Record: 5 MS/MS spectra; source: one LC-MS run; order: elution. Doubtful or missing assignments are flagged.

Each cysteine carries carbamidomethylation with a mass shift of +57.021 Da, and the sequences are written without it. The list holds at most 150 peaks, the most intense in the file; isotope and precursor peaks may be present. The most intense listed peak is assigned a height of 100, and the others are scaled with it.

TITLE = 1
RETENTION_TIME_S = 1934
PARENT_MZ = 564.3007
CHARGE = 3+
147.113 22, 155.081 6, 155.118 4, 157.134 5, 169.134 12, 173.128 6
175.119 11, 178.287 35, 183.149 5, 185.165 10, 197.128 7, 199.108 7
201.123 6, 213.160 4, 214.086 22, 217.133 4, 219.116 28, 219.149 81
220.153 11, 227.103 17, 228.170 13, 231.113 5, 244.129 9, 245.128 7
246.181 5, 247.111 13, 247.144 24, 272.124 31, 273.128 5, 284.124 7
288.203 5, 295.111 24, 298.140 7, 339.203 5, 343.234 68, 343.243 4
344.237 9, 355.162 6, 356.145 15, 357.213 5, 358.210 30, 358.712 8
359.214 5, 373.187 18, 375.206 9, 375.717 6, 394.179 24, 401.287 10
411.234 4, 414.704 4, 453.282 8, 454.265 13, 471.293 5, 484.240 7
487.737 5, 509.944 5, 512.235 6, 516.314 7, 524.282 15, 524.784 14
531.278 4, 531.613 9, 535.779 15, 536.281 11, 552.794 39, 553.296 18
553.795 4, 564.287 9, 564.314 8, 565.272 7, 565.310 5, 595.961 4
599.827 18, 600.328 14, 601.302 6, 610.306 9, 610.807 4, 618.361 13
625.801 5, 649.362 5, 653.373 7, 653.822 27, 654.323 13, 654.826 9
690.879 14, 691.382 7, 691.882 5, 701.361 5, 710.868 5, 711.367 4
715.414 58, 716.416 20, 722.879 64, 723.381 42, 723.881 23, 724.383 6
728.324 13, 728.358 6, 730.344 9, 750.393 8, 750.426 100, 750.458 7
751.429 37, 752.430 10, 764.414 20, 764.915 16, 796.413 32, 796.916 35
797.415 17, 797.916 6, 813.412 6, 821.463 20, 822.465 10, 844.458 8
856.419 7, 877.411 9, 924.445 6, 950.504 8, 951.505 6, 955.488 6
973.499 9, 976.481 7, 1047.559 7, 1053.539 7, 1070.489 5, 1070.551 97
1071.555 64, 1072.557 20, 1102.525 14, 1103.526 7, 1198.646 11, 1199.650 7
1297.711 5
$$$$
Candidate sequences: none found

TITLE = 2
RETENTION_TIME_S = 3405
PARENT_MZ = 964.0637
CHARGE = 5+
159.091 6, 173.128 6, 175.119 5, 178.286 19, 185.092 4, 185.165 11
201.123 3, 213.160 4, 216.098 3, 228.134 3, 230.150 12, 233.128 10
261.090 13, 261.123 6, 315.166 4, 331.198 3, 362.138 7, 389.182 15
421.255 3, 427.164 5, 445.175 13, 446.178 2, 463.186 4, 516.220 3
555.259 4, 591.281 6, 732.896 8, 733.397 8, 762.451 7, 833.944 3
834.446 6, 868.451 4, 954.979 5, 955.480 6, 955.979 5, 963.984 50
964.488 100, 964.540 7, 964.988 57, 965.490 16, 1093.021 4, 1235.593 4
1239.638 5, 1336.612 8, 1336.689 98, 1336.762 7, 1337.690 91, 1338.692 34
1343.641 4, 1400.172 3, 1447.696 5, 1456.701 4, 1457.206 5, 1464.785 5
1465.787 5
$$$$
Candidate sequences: unknown

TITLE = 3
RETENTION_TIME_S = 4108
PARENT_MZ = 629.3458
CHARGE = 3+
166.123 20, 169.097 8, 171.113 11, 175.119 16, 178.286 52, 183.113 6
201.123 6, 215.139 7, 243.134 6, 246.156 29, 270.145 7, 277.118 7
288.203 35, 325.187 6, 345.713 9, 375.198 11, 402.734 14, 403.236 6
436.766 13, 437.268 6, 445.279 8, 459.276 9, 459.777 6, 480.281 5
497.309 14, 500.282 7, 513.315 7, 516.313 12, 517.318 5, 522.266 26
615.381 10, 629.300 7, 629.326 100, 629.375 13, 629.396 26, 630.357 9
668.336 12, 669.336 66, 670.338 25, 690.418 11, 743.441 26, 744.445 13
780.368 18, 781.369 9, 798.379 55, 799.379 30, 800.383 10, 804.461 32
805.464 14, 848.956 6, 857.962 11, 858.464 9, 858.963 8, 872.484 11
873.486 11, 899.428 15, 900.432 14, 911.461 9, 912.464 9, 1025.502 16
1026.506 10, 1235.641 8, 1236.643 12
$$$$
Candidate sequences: unidentified

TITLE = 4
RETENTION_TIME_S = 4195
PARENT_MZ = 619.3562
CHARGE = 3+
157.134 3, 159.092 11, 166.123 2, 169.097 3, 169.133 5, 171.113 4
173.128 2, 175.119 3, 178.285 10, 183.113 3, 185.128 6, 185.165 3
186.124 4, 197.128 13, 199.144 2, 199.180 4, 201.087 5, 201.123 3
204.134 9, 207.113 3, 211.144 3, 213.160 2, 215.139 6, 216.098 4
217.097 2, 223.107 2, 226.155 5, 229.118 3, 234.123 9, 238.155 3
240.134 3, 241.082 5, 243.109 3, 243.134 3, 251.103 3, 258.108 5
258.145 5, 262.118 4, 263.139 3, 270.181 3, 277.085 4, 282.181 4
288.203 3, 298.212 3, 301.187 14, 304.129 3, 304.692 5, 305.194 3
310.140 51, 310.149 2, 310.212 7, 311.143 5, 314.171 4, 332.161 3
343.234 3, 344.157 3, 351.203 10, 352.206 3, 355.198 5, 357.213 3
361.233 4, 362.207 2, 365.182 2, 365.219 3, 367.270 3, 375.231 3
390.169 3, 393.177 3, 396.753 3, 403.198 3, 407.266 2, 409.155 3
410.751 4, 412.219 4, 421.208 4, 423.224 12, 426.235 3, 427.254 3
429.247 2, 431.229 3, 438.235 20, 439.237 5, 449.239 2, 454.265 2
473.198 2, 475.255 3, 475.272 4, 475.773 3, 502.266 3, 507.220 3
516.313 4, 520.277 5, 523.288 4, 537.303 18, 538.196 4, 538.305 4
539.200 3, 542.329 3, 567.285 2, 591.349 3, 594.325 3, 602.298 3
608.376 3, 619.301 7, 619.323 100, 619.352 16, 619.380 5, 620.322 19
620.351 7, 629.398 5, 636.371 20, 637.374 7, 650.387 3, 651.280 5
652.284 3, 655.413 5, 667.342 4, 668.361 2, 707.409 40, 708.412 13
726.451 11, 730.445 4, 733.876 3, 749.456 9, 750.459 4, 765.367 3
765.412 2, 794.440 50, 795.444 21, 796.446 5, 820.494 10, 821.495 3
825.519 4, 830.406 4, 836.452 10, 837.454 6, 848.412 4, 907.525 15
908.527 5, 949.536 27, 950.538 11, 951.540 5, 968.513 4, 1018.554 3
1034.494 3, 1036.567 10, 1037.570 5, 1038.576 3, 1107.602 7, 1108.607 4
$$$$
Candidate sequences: none found

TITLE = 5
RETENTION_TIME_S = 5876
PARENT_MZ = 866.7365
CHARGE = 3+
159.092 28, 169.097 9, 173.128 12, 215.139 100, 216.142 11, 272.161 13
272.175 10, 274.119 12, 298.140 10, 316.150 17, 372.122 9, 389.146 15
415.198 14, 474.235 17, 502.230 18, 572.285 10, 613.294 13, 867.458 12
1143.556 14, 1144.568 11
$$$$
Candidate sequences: none found

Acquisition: The analysed material came from Escherichia coli. The study develops and validates false-discovery-rate estimation for protein-protein interactions identified by crosslinking mass spectrometry in E. coli. In this dataset, complexes affinity-purified from E. coli K12 strains with endogenously SPA-tagged RpoB, NusG or YacL were crosslinked with the photoactivatable crosslinker sulfo-SDA. Crosslinked peptides were separated by size exclusion and acquired per fraction in duplicate injections to map the binding site of YacL on RNA polymerase. Sample conditions: run type: fraction series; strain: K12; material: affinity pull-down eluate from cell lysate; genotype: SPA-tagged yacL; treatment: anti-FLAG pull-down, bait YacL; extract: sulfo-SDA crosslinked tryptic peptides, peptide size exclusion fraction; fraction: SEC fraction 08. enzyme=trypsin. Instrument | Orbitrap Fusion Lumos.